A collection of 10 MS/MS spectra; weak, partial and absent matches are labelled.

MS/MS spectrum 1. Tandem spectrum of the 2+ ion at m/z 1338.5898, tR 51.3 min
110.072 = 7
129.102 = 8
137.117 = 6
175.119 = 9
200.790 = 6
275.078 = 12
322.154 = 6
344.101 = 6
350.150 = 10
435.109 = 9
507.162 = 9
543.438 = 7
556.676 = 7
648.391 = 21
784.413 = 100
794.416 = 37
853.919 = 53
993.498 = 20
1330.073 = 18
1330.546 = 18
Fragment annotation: no assignments
Matches: not identified
Measured neutral mass: 2675.165 Da

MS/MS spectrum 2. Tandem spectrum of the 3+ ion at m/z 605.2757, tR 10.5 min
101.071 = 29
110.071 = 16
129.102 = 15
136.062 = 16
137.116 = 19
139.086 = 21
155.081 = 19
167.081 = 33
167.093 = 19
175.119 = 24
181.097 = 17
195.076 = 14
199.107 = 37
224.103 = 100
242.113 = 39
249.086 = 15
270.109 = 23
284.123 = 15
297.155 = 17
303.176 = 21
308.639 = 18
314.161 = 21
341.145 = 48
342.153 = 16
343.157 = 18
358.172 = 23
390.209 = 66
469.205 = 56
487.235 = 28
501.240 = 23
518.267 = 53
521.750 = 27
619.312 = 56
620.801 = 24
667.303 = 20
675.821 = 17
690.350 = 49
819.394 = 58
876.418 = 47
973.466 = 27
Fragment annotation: no assignments
Matches: no reliable match
Measured neutral mass: 1812.805 Da

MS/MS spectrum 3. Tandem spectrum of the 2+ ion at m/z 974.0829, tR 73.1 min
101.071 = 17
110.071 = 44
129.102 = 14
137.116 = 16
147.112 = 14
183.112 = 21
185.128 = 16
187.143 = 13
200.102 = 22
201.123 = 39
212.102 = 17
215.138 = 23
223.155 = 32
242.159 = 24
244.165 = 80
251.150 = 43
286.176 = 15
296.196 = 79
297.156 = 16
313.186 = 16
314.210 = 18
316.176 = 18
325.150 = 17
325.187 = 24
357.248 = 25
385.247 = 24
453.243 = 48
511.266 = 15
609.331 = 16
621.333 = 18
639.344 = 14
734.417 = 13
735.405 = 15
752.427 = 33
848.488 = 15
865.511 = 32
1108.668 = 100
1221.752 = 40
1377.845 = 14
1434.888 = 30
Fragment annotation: no assignments
Matches: no peptide assigned
Measured neutral mass: 1946.151 Da

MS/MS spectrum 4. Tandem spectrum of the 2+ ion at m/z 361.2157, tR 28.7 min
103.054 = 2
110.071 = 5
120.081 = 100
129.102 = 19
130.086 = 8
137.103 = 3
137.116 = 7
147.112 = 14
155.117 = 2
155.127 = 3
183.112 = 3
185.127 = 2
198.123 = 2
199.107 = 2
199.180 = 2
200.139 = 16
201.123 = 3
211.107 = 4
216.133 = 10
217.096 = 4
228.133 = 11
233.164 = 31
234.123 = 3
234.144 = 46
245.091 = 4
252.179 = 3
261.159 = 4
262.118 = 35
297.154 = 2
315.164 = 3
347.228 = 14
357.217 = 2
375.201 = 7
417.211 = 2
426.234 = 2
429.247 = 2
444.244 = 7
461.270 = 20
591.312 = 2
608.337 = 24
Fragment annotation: no assignments
Matches: no peptide assigned
Measured neutral mass: 720.417 Da

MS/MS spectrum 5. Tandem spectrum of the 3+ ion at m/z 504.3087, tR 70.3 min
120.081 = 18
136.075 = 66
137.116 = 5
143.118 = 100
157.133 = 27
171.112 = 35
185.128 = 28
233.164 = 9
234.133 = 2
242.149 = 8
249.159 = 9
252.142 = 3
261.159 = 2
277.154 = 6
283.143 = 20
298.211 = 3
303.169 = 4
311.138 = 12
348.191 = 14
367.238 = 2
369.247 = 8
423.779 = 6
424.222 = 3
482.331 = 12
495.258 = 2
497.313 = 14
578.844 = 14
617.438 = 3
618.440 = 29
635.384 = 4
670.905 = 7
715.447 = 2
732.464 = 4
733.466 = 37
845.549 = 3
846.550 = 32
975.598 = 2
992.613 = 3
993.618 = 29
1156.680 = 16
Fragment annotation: [(120.08, "Imm-F"), (277.15, "y2-NH3"), (367.24, "y6^2"), (423.78, "y7^2"), (733.47, "y6"), (846.55, "y7"), (975.60, "y8")]
Matches: {"FFLKEILRLGFK": "very low, 35%"}
Measured neutral mass: 1509.904 Da

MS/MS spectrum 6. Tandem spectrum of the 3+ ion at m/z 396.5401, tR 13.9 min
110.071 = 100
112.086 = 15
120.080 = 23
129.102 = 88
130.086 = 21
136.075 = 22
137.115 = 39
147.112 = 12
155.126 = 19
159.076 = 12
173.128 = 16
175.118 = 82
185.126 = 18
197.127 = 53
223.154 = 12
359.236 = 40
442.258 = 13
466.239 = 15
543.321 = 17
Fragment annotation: no assignments
Matches: not identified
Measured neutral mass: 1186.598 Da

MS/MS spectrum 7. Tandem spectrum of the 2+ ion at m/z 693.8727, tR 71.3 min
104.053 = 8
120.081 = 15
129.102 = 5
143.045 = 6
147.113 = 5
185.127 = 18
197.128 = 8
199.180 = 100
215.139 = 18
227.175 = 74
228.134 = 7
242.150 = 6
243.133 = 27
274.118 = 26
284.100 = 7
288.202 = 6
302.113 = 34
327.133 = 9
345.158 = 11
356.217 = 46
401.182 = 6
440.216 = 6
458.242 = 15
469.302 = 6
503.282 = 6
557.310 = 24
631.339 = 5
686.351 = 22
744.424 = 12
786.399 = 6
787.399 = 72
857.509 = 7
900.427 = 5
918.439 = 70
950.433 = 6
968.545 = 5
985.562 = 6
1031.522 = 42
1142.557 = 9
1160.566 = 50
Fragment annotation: no assignments
Matches: no confident match
Measured neutral mass: 1385.731 Da

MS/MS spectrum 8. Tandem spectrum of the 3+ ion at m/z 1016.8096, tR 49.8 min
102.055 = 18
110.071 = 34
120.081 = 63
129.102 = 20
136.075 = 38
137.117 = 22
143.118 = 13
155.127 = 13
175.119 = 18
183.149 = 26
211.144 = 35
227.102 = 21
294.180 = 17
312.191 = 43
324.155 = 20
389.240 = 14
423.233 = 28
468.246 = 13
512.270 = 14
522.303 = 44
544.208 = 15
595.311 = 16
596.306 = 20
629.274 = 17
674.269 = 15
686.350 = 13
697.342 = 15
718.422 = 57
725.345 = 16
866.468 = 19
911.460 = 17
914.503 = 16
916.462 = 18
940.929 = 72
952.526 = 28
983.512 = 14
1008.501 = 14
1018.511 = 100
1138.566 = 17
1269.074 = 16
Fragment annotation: [(102.06, "Imm-E"), (110.07, "Imm-H"), (175.12, "y1"), (512.27, "b5"), (674.27, "y5"), (940.93, "y17^2"), (1008.50, "b20-H2O^2"), (1269.07, "y23^2")]
Matches: {"AEPLTPMEDALPPSLSGQAKPEDSDC[Carbamidomethyl]HR": "low, 60%"}
Measured neutral mass: 3047.407 Da

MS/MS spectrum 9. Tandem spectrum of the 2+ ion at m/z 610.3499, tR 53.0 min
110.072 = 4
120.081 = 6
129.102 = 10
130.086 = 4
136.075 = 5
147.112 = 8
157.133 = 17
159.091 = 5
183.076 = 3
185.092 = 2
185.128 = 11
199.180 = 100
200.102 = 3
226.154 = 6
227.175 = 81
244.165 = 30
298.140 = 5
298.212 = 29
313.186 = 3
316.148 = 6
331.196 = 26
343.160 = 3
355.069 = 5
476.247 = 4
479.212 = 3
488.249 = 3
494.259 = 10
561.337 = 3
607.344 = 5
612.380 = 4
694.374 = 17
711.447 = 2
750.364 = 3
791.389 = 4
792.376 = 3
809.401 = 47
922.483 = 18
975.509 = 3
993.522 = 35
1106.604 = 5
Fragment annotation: [(120.08, "Imm-F"), (129.10, "y1-H2O"), (130.09, "y1-NH3"), (147.11, "y1"), (157.13, "internal-LA-CO"), (185.13, "internal-LA"), (199.18, "a2"), (227.18, "b2"), (298.21, "b3"), (791.39, "y7-H2O"), (792.38, "y7-NH3"), (809.40, "y7"), (922.48, "y8"), (975.51, "y9-H2O"), (993.52, "y9"), (1106.60, "y10")]
Matches: {"ILALASFEVEK": "fairly high, 90%"}
Modifications: none | Molecular formula: C57H94N12O17 | Explained intensity: 71% | Cleavages seen: 5 of 10 | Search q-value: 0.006 | Protein's organism: Homo sapiens | Measured neutral mass: 1218.685 Da

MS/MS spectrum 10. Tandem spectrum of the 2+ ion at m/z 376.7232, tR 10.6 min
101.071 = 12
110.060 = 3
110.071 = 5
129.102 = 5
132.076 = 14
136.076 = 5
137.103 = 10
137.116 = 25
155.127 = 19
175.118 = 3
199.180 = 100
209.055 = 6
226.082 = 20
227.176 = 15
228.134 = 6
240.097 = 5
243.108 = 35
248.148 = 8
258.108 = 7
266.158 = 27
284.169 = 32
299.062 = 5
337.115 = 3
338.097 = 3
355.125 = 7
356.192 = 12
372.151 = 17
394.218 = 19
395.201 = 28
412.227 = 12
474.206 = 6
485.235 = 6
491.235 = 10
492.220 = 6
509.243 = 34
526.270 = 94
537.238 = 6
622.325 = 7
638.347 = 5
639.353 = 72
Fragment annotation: no assignments
Matches: no confident match
Measured neutral mass: 751.432 Da

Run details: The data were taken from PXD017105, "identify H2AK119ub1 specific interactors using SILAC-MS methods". Taxonomy: Homo sapiens. Experimental condition: strain: HEK293T; material: nuclear extract pull-down; extract: mononucleosome pull-down, in-gel digest; bait: H2AK119ub1 mononucleosome and unmodified H2A mononucleosome mixed. Cleavage enzyme: trypsin. Spectra were recorded on Q Exactive using HCD fragmentation.